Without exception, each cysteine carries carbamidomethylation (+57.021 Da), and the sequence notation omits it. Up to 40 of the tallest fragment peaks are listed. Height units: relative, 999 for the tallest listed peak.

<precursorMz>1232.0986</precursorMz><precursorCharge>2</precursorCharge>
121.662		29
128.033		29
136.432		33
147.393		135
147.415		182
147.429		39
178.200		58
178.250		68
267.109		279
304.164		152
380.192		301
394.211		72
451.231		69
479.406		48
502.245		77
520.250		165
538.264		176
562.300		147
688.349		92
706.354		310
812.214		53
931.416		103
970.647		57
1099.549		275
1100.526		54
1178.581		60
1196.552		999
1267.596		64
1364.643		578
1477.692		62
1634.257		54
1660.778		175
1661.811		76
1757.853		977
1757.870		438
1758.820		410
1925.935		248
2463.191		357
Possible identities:
1. EHLASPAPPAQPAPPAPASAADDER (fairly confident, 90%)
Formula: C106H163N31O37
Matched intensity: 75%
Cleavages seen: 11 of 24
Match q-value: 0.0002
Precursor neutral mass: 2462.183 Da
Residues whose order the peaks leave open: E1-H2, P6-A7, P9-Q11, P14-A16, P17-D23, E24-R25
Fragment matches: y_12 = 1196.552 | y_18 = 1757.853 | y_14 = 1364.643 | precursor = 2463.191 | b_7 = 706.354 | b_3 = 380.192 | b_2 = 267.109 | b_11 = 1099.549 | y_20 = 1925.935 | b_5 = 538.264 | y_17 = 1660.778 | b_5-H2O = 520.250 | y_2 = 304.164 | int PAPPAQ = 562.300 | y_9 = 931.416 | b_7-H2O = 688.349 | int PPAQ = 394.211 | b_4 = 451.231 | y_13 = 1267.596 | b_12-H2O = 1178.581

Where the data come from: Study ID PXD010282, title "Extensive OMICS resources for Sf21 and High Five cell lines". Organisms in this study: Spodoptera frugiperda and Trichoplusia ni. Conditions of this sample: strain: High Five; material: cells; extract: tryptic peptides, high pH reversed-phase prefractionated; method: MaxQuant Andromeda peak list, HCD FTMS. Digestion enzyme: trypsin. Fragments with a clear isotope pattern were recalculated as singly charged ions.